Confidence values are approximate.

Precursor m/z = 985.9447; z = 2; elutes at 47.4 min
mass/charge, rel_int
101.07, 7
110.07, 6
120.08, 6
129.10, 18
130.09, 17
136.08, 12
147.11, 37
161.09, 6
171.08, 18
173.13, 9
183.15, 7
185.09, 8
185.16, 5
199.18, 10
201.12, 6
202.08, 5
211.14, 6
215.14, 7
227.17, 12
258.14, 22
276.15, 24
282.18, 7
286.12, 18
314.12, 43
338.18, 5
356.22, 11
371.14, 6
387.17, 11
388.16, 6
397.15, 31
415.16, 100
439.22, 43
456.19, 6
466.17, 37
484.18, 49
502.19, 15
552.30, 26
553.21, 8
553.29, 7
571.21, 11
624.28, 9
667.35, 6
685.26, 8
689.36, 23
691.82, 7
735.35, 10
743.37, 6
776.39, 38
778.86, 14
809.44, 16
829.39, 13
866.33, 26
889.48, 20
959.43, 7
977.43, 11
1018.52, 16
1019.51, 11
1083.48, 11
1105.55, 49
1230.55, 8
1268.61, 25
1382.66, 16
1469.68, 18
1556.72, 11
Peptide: C[Pyro-carbamidomethyl]GLTSSNYSELSHLYEK - 0.70
Assigned peaks: 147.11 is y1, 276.15 is y2, 439.22 is y3, 552.30 is y4, 689.36 is y5, 776.39 is y6, 889.48 is y7, 1018.52 is y8, 1105.55 is y9, 1268.61 is y10, 1382.66 is y11, 1469.68 is y12, 735.35 is y12++, 1556.72 is y13, 778.86 is y13++, 829.39 is y14++, 314.12 is b3, 415.16 is b4, 502.19 is b5, 866.33 is b8, 129.10 is y1-H2O, 130.09 is y1-NH3, 258.14 is y2-H2O, 397.15 is b4-H2O, 484.18 is b5-H2O, 571.21 is b6-H2O, 685.26 is b7-H2O, 286.12 is a3, 387.17 is a4, 977.43 is parent-NH3++, 173.13 is internal LS-CO, 201.12 is internal LS, 202.08 is internal SN, 215.14 is internal LT, 338.18 is internal LSH, 110.07 is imm(H), 136.08 is imm(Y)

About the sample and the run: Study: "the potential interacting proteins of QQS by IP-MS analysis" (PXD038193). This one is from Arabidopsis thaliana. Sample conditions: material: anthers; time: flower stage 12-15; genotype: QQS overexpression (35S:QQS-Flag); extract: anti-FLAG immunoprecipitation. Enzymatic digestion was performed using trypsin. The peptide ions were fragmented by HCD; the mass spectrometer was LTQ.